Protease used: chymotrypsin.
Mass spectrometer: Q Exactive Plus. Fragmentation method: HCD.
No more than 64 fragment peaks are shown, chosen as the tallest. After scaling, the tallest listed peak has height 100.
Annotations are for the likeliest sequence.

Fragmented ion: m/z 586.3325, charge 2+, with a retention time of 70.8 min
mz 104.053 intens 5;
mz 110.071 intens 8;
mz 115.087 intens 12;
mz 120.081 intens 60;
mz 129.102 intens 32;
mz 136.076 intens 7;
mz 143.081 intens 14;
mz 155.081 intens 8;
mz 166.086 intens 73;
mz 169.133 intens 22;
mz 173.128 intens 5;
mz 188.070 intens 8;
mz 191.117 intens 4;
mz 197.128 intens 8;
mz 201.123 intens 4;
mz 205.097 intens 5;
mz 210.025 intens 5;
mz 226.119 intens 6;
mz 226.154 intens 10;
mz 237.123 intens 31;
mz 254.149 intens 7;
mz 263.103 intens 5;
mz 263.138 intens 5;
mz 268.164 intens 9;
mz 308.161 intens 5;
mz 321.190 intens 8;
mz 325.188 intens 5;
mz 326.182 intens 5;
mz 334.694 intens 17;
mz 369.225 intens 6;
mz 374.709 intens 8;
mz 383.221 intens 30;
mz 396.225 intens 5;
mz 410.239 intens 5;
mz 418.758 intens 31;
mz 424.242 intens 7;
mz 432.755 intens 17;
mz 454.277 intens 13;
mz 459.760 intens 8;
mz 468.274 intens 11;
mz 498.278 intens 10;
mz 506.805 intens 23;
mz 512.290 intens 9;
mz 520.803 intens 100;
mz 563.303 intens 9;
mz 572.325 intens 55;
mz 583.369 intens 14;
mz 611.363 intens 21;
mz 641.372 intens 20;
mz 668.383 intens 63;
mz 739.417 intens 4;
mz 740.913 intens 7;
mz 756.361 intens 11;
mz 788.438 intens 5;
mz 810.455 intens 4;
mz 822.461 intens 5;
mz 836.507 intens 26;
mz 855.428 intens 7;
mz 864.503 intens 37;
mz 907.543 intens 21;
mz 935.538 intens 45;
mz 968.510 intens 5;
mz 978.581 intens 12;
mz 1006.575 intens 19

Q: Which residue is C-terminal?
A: It is phenylalanine (F).

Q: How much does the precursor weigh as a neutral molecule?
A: Neutral mass = 2 × (m/z − 1.00728) = 1170.650 Da.

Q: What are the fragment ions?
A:
- y1 +F, 166.086
- y2 +A, 237.123
- y3 +A, 308.161
- y8, 788.438
- b4, 498.278
- b5 +I, 611.363
- b6 +G, 668.383
- b6^2, 334.694
- b7^2 +P, 383.221
- b8 +V, 864.503
- b8^2, 432.755
- b9 +A, 935.538
- b9^2, 468.274
- b10 +A, 1006.575
- b6-NH3^2, 326.182
- b7-NH3^2, 374.709
- b8-NH3^2, 424.242
- b9-NH3^2, 459.760
- a5, 583.369
- a8, 836.507
- a9, 907.543
- a10, 978.581
- internal AA-CO, 115.087
- internal AA, 143.081
- internal GP, 155.081
- internal PV-CO, 169.133
- internal PV, 197.128
- internal GPV, 254.149
- internal IGP, 268.164
- internal GPVA, 325.188
- internal RQNI, 512.290
- Imm-F, 120.081

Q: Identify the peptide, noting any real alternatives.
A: VRQNIGPVAAF [very high, 99%]

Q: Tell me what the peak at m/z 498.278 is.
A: Peak m/z 498.278 -> b4: the first 4 residues (VRQN), charge 1+.